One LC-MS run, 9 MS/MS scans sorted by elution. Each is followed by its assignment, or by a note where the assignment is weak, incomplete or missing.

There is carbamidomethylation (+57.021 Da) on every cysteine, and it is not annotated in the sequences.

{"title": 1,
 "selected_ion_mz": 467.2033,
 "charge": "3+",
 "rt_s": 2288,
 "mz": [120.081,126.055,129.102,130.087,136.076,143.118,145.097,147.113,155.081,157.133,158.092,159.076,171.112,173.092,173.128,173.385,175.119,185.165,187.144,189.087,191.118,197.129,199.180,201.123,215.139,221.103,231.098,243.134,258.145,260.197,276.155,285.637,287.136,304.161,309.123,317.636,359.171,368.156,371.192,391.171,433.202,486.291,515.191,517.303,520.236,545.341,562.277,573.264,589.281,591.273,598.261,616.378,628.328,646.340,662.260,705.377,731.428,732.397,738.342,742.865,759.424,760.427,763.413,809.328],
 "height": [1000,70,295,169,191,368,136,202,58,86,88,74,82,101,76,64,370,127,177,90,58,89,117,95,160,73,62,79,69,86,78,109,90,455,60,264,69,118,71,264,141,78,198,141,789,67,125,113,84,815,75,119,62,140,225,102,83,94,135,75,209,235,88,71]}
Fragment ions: nothing assigned
Leading candidate: no reliable match

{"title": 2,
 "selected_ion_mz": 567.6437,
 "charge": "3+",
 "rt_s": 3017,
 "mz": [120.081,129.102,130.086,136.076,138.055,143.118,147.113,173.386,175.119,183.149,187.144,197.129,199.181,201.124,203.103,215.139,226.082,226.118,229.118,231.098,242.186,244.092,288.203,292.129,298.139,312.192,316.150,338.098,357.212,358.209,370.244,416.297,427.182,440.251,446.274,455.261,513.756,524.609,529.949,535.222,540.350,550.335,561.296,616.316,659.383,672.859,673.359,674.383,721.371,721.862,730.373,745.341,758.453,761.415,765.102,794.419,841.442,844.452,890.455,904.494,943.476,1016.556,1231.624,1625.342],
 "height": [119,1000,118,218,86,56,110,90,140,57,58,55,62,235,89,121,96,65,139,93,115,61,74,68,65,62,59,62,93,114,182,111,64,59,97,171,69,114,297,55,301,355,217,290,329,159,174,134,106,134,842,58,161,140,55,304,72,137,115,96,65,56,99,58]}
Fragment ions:
147.11,y1 +K
416.30,y3 +LR
659.38,y5 +NE
758.45,y6 +V
1231.62,y10
616.32,y10++
672.86,y11++ +L
730.37,y12++ +D
794.42,y13++ +K
529.95,y13+++
242.19,b2 +IK
357.21,b3 +D
943.48,b8
129.10,y1-H2O
130.09,y1-NH3
721.37,y12-H2O++
721.86,y12-NH3++
298.14,int(DLS-H2O)
316.15,int(DLS)
673.36,y11++ isotope
Leading candidate: IKDLSE[Methyl]DQVNELRK
Certainty: 0.45
Not ruled out: IKDLSED[Methyl]QVNELRK, probability 0.45
The fragments leave the site open.

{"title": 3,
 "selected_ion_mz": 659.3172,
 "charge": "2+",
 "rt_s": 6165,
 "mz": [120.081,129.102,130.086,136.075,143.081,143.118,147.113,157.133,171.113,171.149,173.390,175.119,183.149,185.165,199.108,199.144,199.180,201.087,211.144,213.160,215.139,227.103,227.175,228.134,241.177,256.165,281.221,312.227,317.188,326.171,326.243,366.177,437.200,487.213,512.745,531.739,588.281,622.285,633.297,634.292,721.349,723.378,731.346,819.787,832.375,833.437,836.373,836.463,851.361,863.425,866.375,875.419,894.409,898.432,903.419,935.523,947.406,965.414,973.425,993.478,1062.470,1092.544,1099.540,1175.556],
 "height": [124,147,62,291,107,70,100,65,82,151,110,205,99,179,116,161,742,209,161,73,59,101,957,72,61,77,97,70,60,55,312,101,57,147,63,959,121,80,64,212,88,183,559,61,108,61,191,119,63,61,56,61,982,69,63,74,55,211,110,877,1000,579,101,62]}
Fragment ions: nothing assigned
Leading candidate: no peptide assigned

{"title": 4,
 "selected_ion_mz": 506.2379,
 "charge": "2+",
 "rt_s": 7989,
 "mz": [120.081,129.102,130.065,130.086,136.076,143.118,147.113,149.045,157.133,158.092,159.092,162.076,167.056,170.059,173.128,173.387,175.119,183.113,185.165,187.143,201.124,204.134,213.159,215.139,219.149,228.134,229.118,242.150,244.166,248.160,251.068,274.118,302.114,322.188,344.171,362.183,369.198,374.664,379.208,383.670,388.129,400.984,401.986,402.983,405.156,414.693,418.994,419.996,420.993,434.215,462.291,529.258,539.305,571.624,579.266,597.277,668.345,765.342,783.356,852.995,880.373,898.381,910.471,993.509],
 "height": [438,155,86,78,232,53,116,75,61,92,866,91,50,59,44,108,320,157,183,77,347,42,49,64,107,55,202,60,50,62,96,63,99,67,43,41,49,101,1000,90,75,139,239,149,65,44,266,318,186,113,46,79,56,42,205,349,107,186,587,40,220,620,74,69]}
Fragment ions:
175.12,y1 +R
322.19,y2 +F
379.21,y3 +G
597.28,y4 +W[Dioxidation]
783.36,y5 +W
898.38,y6 +D
229.12,b2 +ID
158.09,y1-NH3
362.18,y3-NH3
579.27,y4-H2O
383.67,y5-NH3++
880.37,y6-H2O
201.12,a2
274.12,int(DW-CO)
302.11,int(DW)
405.16,int(WW[Dioxidation])
120.08,Imm-F
159.09,Imm-W
Leading candidate: IDWW[Dioxidation]GFR
Certainty: 0.90
Not ruled out: nothing close

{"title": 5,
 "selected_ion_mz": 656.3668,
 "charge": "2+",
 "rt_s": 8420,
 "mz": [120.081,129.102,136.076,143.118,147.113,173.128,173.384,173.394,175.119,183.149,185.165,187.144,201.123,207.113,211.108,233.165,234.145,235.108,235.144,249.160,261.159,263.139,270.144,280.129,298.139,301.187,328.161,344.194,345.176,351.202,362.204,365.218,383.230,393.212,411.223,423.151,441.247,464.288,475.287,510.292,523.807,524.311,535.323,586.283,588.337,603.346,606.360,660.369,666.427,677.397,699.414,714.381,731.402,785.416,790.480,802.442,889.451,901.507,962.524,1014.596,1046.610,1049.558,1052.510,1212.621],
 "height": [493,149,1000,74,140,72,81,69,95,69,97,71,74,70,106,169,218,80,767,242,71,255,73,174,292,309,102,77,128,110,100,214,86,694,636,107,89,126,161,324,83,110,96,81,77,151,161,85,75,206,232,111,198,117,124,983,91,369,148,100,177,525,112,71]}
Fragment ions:
147.11,y1 +K
234.15,y2 +S
362.20,y3 +Q
475.29,y4 +L
603.35,y5 +Q
731.40,y6 +Q
802.44,y7 +A
901.51,y8 +V
1014.60,y9 +L
211.11,b2 +LD[Dehydrated]
298.14,b3 +S
411.22,b4 +L
510.29,b5 +V
129.10,y1-H2O
344.19,y3-H2O
345.18,y3-NH3
714.38,y6-NH3
785.42,y7-NH3
280.13,b3-H2O
393.21,b4-H2O
270.14,a3
383.23,a4
173.13,int(SL-CO)
201.12,int(SL)
328.16,int(AQQ)
441.25,int(AQQL)
Leading candidate: LD[Dehydrated]SLVAQQLQSK
Certainty: 0.85
Not ruled out: nothing close

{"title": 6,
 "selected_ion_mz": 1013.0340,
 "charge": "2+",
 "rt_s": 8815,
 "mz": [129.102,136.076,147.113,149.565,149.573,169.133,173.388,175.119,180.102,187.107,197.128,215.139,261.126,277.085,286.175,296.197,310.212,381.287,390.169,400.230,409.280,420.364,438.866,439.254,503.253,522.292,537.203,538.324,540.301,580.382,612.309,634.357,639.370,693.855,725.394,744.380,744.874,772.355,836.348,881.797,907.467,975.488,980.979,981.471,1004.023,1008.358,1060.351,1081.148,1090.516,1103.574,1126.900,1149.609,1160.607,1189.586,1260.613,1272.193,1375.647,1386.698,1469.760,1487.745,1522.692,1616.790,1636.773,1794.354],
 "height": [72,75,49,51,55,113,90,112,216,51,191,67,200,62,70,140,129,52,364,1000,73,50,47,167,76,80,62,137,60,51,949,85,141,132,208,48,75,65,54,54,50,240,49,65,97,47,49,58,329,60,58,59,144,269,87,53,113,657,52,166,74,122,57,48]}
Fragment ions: nothing assigned
Leading candidate: unidentified

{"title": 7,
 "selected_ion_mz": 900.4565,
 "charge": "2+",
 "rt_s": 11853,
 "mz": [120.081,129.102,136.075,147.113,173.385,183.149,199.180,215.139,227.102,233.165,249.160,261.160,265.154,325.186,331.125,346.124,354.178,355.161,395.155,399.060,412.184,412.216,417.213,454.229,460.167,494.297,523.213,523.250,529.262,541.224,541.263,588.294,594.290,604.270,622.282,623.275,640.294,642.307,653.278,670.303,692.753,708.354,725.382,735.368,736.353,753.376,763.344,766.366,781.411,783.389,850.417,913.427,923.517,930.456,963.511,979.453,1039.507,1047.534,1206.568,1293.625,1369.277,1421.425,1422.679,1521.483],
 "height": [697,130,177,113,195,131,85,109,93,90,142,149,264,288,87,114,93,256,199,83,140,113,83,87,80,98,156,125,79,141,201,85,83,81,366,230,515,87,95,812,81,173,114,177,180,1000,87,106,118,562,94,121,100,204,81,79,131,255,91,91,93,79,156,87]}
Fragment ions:
265.15,y2 +FV
1047.53,y9
541.22,b5
640.29,b6 +V
753.38,b7 +I
963.51,b9 +PI
1293.63,b12 +NSE
1422.68,b13 +E
395.16,b4-H2O
523.21,b5-H2O
622.28,b6-H2O
735.37,b7-H2O
736.35,b7-NH3
725.38,a7
227.10,int(PE)
233.17,int(LF-CO)
261.16,int(LF)
325.19,int(PIN)
331.13,int(NSE)
346.12,int(SEE)
355.16,int(PEQ)
412.18,int(GPEQ)
412.22,int(PINS)
454.23,int(PEQV)
460.17,int(NSEE)
541.26,int(PINSE)
670.30,int(PINSEE)
120.08,Imm-F
Leading candidate: EGPEQVIPINSEELFV
Certainty: 0.99
Not ruled out: nothing close

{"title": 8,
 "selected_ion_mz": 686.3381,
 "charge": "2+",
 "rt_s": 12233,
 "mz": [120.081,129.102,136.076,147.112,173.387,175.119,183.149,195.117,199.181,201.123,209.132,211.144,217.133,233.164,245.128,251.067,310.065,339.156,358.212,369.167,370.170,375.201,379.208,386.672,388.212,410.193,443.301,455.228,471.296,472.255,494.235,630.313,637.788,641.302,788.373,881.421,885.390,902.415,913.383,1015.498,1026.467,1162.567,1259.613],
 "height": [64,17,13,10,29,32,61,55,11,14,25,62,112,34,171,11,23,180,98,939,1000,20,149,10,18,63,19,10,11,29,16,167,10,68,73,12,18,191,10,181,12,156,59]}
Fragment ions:
175.12,y1 +R
379.21,y3 +GF
494.24,y4 +D
641.30,y5 +F
788.37,y6 +F
1026.47,y8 +TH
120.08,Imm-F
Leading candidate: VPFTHFFDGFR via the M+2 peak
Certainty: 0.80
Not ruled out: nothing close

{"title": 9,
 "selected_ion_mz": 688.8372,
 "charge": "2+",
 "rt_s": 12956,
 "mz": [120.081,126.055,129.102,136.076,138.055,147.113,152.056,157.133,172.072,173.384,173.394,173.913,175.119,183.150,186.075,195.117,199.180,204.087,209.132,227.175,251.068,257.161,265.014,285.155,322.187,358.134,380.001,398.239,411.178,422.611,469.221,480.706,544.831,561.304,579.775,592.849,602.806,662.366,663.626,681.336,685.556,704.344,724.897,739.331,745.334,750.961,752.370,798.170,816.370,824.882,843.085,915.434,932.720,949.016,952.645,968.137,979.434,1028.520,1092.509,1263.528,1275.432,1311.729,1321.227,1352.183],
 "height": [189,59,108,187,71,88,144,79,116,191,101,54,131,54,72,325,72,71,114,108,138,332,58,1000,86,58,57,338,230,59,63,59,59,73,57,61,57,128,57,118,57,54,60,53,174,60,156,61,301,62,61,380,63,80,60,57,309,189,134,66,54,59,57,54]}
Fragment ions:
175.12,y1 +R
322.19,y2 +F
469.22,y3 +M[Oxidation]
745.33,y5 +FE
816.37,y6 +A
979.43,y7 +Y
1092.51,y8 +L
172.07,b2 +[Carbamyl]-GA
285.16,b3 +I
398.24,b4 +L
561.30,b5 +Y
681.34,y5-CH4SO
752.37,y6-CH4SO
915.43,y7-CH4SO
1028.52,y8-CH4SO
257.16,a3
199.18,int(IL-CO)
227.18,int(IL)
120.08,Imm-F
136.08,Imm-Y
Leading candidate: [Carbamyl]-GAILYAFEM[Oxidation]FR
Certainty: 0.85
Not ruled out: nothing close

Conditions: Sample conditions: organism: human gut microbiota; material: fecal microbes (stool). The proteins had been digested by trypsin. Measured on Orbitrap Fusion (HCD).